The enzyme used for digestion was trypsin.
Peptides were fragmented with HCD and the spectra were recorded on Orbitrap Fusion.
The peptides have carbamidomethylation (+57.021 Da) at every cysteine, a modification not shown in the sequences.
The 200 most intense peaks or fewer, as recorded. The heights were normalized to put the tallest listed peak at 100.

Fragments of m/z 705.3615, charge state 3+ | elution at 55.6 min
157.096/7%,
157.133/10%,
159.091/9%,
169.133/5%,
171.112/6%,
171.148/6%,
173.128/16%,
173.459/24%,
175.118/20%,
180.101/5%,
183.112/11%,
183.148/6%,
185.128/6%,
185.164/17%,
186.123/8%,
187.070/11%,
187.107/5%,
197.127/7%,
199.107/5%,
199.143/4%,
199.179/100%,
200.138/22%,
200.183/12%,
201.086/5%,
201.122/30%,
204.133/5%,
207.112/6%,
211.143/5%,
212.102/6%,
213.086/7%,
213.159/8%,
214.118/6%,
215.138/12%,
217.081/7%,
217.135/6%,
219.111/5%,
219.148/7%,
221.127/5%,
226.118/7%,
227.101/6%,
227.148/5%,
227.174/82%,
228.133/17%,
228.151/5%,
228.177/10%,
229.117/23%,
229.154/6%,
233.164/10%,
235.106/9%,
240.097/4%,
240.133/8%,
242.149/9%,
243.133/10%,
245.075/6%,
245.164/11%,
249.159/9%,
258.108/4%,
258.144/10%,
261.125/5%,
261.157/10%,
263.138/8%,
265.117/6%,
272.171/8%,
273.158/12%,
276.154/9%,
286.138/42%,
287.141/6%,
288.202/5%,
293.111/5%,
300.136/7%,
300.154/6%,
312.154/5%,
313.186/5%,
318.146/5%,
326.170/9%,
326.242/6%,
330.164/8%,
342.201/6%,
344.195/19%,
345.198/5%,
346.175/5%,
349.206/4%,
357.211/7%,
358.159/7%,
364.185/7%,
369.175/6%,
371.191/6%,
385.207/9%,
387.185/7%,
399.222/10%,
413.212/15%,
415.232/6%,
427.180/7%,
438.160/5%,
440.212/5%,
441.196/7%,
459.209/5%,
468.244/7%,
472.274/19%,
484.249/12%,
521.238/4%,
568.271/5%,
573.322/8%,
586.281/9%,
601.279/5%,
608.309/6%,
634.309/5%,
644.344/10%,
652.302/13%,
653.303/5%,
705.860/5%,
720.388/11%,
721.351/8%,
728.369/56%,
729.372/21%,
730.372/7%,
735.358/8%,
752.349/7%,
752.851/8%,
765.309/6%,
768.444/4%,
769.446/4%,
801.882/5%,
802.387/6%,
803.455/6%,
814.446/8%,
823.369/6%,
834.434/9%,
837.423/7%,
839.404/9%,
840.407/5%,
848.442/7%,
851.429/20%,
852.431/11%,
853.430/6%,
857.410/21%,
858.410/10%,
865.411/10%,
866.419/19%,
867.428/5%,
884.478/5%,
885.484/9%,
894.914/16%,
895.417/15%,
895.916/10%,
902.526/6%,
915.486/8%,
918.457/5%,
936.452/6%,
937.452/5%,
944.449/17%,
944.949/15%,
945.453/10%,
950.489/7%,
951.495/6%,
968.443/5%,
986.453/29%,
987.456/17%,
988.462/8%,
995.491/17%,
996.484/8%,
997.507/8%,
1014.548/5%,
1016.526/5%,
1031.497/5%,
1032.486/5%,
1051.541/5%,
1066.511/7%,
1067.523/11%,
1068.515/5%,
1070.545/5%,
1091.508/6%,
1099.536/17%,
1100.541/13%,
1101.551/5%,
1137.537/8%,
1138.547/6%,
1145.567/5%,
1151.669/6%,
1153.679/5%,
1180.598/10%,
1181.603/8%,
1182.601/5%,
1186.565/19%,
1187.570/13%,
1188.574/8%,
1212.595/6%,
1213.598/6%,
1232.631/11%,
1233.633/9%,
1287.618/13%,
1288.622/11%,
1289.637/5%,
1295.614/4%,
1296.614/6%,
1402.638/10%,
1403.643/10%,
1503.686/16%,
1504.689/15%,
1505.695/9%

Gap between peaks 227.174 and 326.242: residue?
The gap is 99.068, which matches valine (V), residue mass 99.068.

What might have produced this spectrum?
- ILVGEVTDTSLEEPFAHEK, probability 0.99

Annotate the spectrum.
199.179,a2
227.174,b2
728.369,y6
286.138,int(VGE)
986.453,y8
729.372,y6 M+1
857.410,y7
1186.565,y10
987.456,y8 M+1
944.449,y17(2+)
1099.536,y9
1503.686,y13
894.914,y16(2+)
895.417,y16(2+) M+1
944.949,y17(2+) M+1
413.212,y3
1504.689,y13 M+1
1287.618,y11
1187.570,y10 M+1
1100.541,y9 M+1
200.183,a2 M+1
484.249,y4
1288.622,y11 M+1
228.177,b2 M+1
858.410,y7 M+1
945.453,y17(2+) M+2
399.222,int(LVGE)
895.916,y16(2+) M+2
1403.643,y12 M+1
1402.638,y12
258.144,y2-H2O
276.154,y2
839.404,y7-H2O
1505.695,y13 M+2
385.207,int(VGEV)
997.507,b10-H2O
330.164,int(EVT)
988.462,y8 M+2
752.851,y13(2+) M+1
1188.574,y10 M+2
730.372,y6 M+2
387.185,int(GEVT)
752.349,y13(2+)
207.112,y3(2+)
802.387,y14(2+) M+1
287.141,int(VGE) M+1
326.242,b3
801.882,y14(2+)
840.407,y7-H2O M+1
968.443,y8-H2O
459.209,int(SLEE)
1101.551,y9 M+2
312.154,int(EVT-H2O)